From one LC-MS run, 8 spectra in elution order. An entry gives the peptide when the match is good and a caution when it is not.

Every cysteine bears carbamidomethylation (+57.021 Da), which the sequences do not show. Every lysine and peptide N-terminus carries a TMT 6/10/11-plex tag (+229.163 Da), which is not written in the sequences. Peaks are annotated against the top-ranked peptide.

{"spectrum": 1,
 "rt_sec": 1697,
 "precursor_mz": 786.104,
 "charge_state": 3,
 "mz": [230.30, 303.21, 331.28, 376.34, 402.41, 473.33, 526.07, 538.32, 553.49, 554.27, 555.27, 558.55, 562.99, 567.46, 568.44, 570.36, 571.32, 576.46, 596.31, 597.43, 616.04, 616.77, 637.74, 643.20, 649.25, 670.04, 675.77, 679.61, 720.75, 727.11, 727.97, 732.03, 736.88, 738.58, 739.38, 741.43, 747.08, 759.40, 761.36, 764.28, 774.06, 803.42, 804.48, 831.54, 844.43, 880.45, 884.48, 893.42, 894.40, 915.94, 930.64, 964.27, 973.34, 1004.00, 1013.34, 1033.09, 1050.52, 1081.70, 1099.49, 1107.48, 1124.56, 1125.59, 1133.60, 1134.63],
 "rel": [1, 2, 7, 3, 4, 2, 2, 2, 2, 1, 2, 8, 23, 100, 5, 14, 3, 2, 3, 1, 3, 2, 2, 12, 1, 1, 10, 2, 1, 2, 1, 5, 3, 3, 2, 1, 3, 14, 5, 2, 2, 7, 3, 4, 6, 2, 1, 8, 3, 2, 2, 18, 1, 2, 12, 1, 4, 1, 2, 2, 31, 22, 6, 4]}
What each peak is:
ion	m/z
y1 +K	376.34
y3 +PP	570.36
y9	1124.56
y9^2+	562.99
y12^2+ +PKT[Phospho]	880.45
y15^2+ +PPA	1013.34
y15^3+	675.77
b1 +T	331.28
b4 +PPA	596.31
b6 +PK	1050.52
y12-98^2+	831.54
b7-98	1133.60
b7-98^2+	567.46
b8-98^2+	616.04
b13-98^2+	844.43
y15-98^3+ or y14^3+	643.20
y15-98^2+ or y14^2+	964.27
y3 isotope	571.32
b4 isotope	597.43
y9 isotope	1125.59
b7-98 isotope	1134.63
Proposed peptide: TPPAPKT[Phospho]PPSSGEPPK selected as M+1 (85%); TPPAPKTPPSS[Phospho]GEPPK selected as M+1 (10%)
Formula: C95[13C]12H175N21[15N]3O32P
Calculated mass: 2354.2855 Da
Explained intensity: 71%

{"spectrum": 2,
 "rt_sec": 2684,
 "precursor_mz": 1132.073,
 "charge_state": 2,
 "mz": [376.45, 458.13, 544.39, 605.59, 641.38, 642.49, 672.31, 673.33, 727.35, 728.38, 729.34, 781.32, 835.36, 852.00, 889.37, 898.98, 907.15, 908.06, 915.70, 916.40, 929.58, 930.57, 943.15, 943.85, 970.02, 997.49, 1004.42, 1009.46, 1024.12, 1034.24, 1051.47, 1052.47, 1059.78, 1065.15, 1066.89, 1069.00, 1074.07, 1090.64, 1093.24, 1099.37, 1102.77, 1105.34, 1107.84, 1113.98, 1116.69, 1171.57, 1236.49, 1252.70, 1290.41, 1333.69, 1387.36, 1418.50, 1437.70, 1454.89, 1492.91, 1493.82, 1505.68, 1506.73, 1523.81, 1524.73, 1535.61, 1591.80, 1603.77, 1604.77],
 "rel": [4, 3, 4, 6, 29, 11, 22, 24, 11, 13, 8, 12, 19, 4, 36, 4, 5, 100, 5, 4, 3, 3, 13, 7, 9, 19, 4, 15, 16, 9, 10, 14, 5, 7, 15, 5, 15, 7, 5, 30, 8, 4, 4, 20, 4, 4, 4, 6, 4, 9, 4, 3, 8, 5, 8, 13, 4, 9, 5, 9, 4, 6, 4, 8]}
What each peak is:
ion	m/z
y1 +K	376.45
y3 +PA	544.39
y4 +P	641.38
y5 +S	728.38
y8 +SHV	1051.47
y10 +S[Phospho]D	1333.69
b2 +VE	458.13
b4 +VD	672.31
b7 +GSL	929.58
y13-98	1492.91
b13-98	1523.81
b13-18	1603.77
a12	1506.73
y4 isotope	642.49
Proposed peptide: VEVDGSLS[Phospho]DSHVSPPAK selected as M+1 (55%); VEVDGSLSDSHVS[Phospho]PPAK selected as M+1 (25%); VEVDGS[Phospho]LSDSHVSPPAK selected as M+1 (10%)

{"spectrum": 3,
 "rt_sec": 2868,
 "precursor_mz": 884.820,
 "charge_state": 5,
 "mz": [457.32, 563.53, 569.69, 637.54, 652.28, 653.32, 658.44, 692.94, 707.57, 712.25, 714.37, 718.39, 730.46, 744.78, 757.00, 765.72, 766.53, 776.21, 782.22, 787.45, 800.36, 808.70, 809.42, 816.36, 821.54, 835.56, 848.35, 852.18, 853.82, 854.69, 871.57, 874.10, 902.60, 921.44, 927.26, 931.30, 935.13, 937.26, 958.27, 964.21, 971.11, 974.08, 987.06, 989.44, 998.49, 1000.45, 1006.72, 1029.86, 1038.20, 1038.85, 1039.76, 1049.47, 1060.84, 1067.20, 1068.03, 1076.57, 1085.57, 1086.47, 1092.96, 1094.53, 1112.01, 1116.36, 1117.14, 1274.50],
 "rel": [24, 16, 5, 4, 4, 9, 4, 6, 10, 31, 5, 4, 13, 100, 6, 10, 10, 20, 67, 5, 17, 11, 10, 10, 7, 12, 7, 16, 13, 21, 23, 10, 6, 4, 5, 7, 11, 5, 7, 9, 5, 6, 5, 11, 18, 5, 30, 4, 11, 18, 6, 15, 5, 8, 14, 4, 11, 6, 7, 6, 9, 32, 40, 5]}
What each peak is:
ion	m/z
y18^2+	1116.36
y21^3+ +GSQ	835.56
y22^3+ +G	854.69
y24^3+ +IQ	935.13
y27^3+ +GAS	1006.72
y28^3+ +Q	1049.47
y30^3+ +GM	1112.01
b2 +QV	457.32
b4 +PV	653.32
b5 +M[Oxidation]	800.36
b10	1274.50
b20^2+	1094.53
b20-18^2+	1085.57
y17^2+ or y18-98^2+	1068.03
Proposed peptide: QVPVM[Oxidation]QGTGMQGASIQGGSQPGGFS[Phospho]PGQNQVTPQDHEK selected as M+1 (60%); QVPVM[Oxidation]QGTGMQGASIQGGSQPGGFSPGQNQVT[Phospho]PQDHEK selected as M+1 (15%); QVPVMQGTGM[Oxidation]QGASIQGGSQPGGFS[Phospho]PGQNQVTPQDHEK selected as M+1 (5%)

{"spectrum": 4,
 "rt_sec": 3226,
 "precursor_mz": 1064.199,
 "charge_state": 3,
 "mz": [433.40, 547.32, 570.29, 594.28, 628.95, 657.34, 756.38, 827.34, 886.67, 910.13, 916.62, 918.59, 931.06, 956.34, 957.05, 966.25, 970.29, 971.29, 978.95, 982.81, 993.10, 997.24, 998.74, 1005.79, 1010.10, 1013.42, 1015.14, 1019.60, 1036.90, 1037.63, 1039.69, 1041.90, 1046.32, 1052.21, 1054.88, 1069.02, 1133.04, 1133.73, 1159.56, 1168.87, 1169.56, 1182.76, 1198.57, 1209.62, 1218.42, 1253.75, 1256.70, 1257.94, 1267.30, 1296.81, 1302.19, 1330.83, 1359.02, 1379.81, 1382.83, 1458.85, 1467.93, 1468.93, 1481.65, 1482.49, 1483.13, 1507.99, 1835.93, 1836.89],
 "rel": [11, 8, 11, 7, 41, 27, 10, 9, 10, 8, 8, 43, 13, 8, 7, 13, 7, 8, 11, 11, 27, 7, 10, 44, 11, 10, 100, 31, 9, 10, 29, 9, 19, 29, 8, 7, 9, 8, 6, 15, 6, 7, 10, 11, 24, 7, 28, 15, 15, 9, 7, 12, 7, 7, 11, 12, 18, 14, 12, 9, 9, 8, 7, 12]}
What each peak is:
ion	m/z
y2 +GK	433.40
y3 +H	570.29
y4 +S	657.34
y5 +V	756.38
y6 +A	827.34
y7 +E	956.34
y11	1507.99
y15	1835.93
y15^2+	918.59
y20^2+	1330.83
y21^3+ +S	916.62
b7^2+	594.28
b19^2+	1267.30
y16-18^2+	993.10
b7-18	1169.56
b8-98	1256.70
b8-98^2+	628.95
b14-98^2+	931.06
b16-98^2+	1069.02
b17-98^2+	1133.04
b18-98^2+	1168.87
b19-98^2+	1218.42
b22-98^2+	1359.02
a7	1159.56
Proposed peptide: VNSNGKES[Phospho]PGSSEFFQEAVSHGK selected as M+1 (85%)
Formula: C127[13C]12H217N33[15N]3O47P
Calculated mass: 3188.5748 Da
Explained intensity: 38%

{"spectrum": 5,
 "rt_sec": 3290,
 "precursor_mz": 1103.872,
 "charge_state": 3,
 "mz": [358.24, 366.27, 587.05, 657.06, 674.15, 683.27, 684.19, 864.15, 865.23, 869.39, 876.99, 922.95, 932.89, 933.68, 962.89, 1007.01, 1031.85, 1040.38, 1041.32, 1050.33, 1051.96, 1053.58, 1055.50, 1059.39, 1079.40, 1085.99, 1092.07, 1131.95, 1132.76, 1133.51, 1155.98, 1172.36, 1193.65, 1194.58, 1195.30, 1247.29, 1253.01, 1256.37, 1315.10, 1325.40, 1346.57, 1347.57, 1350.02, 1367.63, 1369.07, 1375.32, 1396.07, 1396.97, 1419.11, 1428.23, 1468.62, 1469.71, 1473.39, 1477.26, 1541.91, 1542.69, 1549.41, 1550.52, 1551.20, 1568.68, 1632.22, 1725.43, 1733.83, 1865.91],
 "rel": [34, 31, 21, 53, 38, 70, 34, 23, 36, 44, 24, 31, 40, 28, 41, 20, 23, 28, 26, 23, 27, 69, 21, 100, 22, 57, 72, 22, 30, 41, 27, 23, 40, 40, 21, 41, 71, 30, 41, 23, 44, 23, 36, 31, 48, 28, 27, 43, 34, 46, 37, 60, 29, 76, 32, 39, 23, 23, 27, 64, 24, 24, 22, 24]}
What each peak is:
ion	m/z
y6	683.27
y11	1193.65
y13 +SS	1367.63
y14 +T	1468.62
y18^2+	932.89
y22^2+	1131.95
b1 +Q	358.24
b8	1133.51
b14^2+	864.15
b22^2+	1256.37
b25^2+ +DNP	1419.11
b9-98	1172.36
b9-98^2+	587.05
b11-98	1346.57
y10-17 or y21-18^2+	1079.40
y6 isotope	684.19
b11-98 isotope	1347.57
Proposed peptide: QPPGT[Phospho]QQSHSSPGEITSSPQGLDNPALLR selected as M+1 (50%); QPPGTQQSHSS[Phospho]PGEITSSPQGLDNPALLR selected as M+1 (25%); QPPGTQQS[Phospho]HSSPGEITSSPQGLDNPALLR selected as M+1 (5%); QPPGTQQSHS[Phospho]SPGEITSSPQGLDNPALLR selected as M+1 (5%)

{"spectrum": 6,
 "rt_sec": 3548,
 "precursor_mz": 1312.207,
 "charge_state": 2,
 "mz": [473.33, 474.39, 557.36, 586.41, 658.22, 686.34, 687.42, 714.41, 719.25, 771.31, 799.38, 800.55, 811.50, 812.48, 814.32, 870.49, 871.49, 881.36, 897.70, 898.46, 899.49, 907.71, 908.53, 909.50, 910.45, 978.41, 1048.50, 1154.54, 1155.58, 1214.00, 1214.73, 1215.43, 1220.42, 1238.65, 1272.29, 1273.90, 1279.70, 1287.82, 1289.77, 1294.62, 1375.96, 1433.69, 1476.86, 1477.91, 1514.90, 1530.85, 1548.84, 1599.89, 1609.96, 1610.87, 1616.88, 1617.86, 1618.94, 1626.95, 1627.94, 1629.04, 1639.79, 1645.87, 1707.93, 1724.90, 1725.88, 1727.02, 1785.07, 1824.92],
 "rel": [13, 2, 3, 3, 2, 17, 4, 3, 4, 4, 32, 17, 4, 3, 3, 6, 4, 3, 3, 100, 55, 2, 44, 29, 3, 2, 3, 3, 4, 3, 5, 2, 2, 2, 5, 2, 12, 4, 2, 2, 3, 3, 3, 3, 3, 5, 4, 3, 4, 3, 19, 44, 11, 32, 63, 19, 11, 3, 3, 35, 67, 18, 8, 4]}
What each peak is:
ion	m/z
y2 +PK	473.33
y3 +L	586.41
y4 +Q	714.41
y5 +P	811.50
y6 +P	908.53
y12	1627.94
y13 +P	1724.90
b3 +AQQ	557.36
b4 +E	686.34
b5 +L	799.38
b6 +V	898.46
b11	1476.86
y12-18	1609.96
y13-98	1626.95
y13-17	1707.93
y14-98	1725.88
b6-17	881.36
b7-17	978.41
b13-98	1616.88
a6	870.49
y2 isotope	474.39
b4 isotope	687.42
b5 isotope	800.55
b6 isotope	899.49
y6 isotope	909.50
b11 isotope	1477.91
y12 isotope	1629.04
y14-98 isotope	1727.02
Proposed peptide: AQQELVPPQQQAS[Phospho]PPQLPK selected as M+1 (30%); AQQELVPPQQQ[Deamidated]AS[Phospho]PPQLPK (30%); AQQELVPPQQ[Deamidated]QAS[Phospho]PPQLPK (25%); AQQELVPPQ[Deamidated]QQAS[Phospho]PPQLPK (10%)

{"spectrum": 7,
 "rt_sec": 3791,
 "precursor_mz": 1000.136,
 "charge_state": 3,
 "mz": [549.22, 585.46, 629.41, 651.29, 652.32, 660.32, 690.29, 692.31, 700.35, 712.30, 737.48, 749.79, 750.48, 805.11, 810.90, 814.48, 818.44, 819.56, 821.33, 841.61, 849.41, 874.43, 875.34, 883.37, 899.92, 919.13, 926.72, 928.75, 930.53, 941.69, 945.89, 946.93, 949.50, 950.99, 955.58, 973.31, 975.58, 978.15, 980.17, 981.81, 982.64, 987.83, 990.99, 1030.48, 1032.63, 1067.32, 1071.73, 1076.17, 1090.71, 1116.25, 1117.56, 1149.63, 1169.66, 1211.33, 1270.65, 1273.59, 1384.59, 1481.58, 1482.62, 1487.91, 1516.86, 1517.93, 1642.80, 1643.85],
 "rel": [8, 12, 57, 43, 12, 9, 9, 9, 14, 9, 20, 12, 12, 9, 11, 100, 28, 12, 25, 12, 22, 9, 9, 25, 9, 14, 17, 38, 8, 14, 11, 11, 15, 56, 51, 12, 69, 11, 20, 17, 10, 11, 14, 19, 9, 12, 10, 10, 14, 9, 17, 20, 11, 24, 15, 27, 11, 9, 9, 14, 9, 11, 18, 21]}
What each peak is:
ion	m/z
y5	549.22
y6 +Y	712.30
y7 +H	849.41
y11	1149.63
y13^2+ +GL	660.32
y15^2+ +PG	737.48
y17^2+ +PG	814.48
y19^2+ +S[Phospho]S	941.69
b5	818.44
b7 +PN[Deamidated]	1030.48
b8 +S	1117.56
b10-98	1273.59
y13-18^2+ or y20-18^3+	651.29
b5 isotope	819.56
Proposed peptide: LPNTYPN[Deamidated]SS[Phospho]SPGPGGLGGSVHYATMAR (50%); LPN[Deamidated]TYPNSS[Phospho]SPGPGGLGGSVHYATMAR (25%); LPNTYPNSSS[Phospho]PGPGGLGGSVHYATMAR selected as M+1 (10%)

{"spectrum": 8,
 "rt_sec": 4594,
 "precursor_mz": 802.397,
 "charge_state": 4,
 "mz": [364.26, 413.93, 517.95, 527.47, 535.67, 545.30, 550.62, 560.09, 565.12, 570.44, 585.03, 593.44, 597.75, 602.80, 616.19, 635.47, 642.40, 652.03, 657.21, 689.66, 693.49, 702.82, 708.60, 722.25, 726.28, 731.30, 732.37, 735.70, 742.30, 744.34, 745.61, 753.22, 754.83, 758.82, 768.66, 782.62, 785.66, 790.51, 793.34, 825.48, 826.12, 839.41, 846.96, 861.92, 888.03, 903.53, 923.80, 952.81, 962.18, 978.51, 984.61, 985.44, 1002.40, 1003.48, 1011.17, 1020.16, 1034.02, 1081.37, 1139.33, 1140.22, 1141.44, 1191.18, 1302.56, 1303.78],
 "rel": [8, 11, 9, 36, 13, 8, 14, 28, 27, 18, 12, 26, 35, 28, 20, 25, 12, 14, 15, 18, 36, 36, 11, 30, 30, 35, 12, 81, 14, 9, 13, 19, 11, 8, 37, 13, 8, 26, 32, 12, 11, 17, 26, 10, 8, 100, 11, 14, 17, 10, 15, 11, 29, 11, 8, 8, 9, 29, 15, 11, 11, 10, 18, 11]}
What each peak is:
ion	m/z
y4	545.30
y5 +W	731.30
y8 +VGD	1002.40
y9 +H	1139.33
y9^2+	570.44
y10 +Y	1302.56
y10^2+	652.03
y11^2+ +I	708.60
y14^2+ +GHL	861.92
y16^2+ +AE	962.18
y19^2+ +EDD	1141.44
y20^2+ +V	1191.18
b3 +AKS[Phospho]	825.48
b6^2+ +VED	585.03
b7^2+ +D	642.40
b9^2+ +AE	742.30
b11^2+ +GH	839.41
b11^3+	560.09
b12^3+ +L	597.75
b14^2+ +IY	1034.02
b16^3+ +HV	768.66
b3-98^2+	364.26
b6-98^2+	535.67
b7-98^2+	593.44
b9-98^2+	693.49
b11-98^2+	790.51
b12-98^2+	846.96
b15-98^3+	702.82
b18-98^3+	793.34
b5^2+ or b11-98^3+	527.47
b15^3+ or b16-98^3+	735.70
y7 or b13-98^2+	903.53
b13^2+ or y16-18^2+	952.81
y5 isotope	732.37
y8 isotope	1003.48
y9 isotope	1140.22
Proposed peptide: AKS[Phospho]VEDDAEGHLIYHVGDWLQER selected as M+1 (99%)
Formula: C133[13C]8H216N35[15N]2O46P
Calculated mass: 3204.5647 Da
Explained intensity: 66%

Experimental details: This sample is of Homo sapiens origin. The study examines how short (3 h) amino acid withdrawal remodels the phosphoproteome of cytosolic and nuclear fractions of HEK293T cells. Fractionated samples from fed and starved cells were combined by TMT labelling, enriched for phosphopeptides and split into high-pH fractions. Sample details: strain: HEK293T; material: cells; extract: phosphopeptide enrichment (Fe-NTA); fraction: 6. Protease used: trypsin. Mass spectrometer: Orbitrap Fusion Lumos. Fragmentation method: CID. Fragment m/z values are accurate only to about 0.5.